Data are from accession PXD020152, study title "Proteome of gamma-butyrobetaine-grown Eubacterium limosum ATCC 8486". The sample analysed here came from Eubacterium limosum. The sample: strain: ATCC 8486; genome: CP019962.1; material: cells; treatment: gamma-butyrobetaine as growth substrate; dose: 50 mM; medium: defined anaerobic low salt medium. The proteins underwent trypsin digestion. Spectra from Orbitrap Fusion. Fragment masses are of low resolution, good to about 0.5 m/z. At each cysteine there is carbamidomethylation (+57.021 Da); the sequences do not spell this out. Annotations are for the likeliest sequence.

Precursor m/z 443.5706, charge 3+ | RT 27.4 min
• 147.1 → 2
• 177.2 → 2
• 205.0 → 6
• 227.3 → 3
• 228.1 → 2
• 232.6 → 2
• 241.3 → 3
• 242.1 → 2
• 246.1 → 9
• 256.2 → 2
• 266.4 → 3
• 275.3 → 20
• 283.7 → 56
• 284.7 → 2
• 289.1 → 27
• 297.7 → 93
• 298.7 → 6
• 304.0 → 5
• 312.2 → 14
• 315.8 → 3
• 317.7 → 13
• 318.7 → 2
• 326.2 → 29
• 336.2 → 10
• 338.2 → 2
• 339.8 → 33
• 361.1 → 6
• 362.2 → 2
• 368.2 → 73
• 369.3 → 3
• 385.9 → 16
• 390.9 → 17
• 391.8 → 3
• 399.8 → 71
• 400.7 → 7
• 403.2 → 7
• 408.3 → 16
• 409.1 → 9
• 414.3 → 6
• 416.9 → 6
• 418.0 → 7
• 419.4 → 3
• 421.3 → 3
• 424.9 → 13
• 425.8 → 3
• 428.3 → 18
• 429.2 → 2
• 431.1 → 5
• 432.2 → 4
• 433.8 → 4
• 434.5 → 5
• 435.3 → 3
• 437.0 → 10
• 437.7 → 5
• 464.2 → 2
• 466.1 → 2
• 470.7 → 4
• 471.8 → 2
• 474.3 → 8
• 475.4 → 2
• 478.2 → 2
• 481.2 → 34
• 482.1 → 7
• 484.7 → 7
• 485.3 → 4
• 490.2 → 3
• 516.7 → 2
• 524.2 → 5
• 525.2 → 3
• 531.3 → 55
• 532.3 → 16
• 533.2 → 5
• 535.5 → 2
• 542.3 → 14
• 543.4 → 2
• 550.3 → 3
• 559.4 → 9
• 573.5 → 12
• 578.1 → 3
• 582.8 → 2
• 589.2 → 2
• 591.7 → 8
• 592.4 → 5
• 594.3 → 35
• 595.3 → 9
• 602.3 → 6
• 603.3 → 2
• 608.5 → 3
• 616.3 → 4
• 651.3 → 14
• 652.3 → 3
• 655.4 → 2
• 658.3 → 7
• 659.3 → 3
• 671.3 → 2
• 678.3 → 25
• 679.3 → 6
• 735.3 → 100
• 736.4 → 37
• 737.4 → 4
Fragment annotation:
147.1  y1+
246.1  y2+
361.1  y3+
474.3  y4+
531.3  y5+
678.3  y6+
339.8  y6++
735.3  y7+
368.2  y7++
481.2  b5+
594.3  b6+
297.7  b6++
651.3  b7+
326.2  b7++
399.8  b8++
428.3  b9++
542.3  b11++
390.9  b8-H2O++
289.1  b6-NH3++ or b6-H2O++
317.7  b7-NH3++ or b7-H2O++
424.9  y8++ or y12+++
475.4  y4+ M+1
482.1  b5+ M+1
532.3  y5+ M+1
595.3  b6+ M+1
652.3  b7+ M+1
679.3  y6+ M+1
736.4  y7+ M+1
Peptide call: GHSQAIGFGLDVK
Probability: 99%
Other possibilities: none close
Modifications: none
Molecular formula: C59H93N17O18
Calculated mass: 1327.6884 Da
Precursor mass error: +1.1 ppm
Backbone bonds with an ion: 8 of 12
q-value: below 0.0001
Order not shown by the fragments: G1-A5